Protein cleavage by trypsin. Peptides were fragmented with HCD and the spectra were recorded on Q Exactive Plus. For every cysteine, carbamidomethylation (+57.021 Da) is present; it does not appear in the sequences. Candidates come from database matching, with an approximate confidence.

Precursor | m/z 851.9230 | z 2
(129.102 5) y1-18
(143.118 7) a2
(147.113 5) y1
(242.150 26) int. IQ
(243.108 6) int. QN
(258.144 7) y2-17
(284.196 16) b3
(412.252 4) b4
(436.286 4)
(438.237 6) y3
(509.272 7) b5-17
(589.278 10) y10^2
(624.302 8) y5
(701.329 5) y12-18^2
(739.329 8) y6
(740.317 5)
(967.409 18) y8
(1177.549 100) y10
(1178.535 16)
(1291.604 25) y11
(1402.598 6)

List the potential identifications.
GLIQNPLNNDGEYQK
Estimated confidence: 99%
Alternatives: nothing close

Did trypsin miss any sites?
Missed sites: 0.

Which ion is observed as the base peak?
m/z 1177.549 is y10: the last 10 residues (PLNNDGEYQK), charge 1+.